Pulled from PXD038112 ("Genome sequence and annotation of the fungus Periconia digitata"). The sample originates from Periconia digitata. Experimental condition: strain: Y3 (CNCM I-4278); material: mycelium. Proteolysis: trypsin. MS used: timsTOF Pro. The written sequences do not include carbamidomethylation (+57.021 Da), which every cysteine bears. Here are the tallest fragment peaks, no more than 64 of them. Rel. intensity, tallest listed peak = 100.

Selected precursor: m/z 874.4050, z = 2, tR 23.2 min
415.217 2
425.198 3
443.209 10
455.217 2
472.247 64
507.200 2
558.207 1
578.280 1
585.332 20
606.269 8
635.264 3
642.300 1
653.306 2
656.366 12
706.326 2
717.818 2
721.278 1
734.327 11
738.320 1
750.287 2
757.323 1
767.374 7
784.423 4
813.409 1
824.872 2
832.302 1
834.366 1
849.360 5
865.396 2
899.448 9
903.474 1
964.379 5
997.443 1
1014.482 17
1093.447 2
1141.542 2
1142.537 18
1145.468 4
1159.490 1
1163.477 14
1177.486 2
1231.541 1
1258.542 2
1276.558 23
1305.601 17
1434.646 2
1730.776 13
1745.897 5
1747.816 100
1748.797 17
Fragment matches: 472.247: y4, 585.332: y5, 656.366: y6, 784.423: y7, 899.448: y8, 1014.482: y9, 1142.537: y10, 1305.601: y11, 653.306: y11++, 1434.646: y12, 717.818: y12++, 824.872: y14++, 443.209: b4, 606.269: b5, 734.327: b6, 849.360: b7, 964.379: b8, 1163.477: b10, 1276.558: b11, 455.217: y4-NH3, 997.443: y9-NH3, 425.198: b4-H2O, 1145.468: b10-H2O, 1258.542: b11-H2O, 415.217: a4, 578.280: a5, 865.396: prec-H2O++
Peptide: VDVEYQDDQALPAER
Confidence: 99%
Modified residues: none | Molecular formula: C74H114N20O29 | Theoretical neutral mass: 1746.8061 Da | Precursor error: -6.1 ppm | Explained intensity: 61% | From protein: glutamine--fructose-6-phosphate transaminase (isomerizing) (PDIGIT_LOCUS15211, A0A9W4UTY2) | Specificity: one end was not made by the enzyme | Order not fixed by the main ion series: D2-V3, P12-R15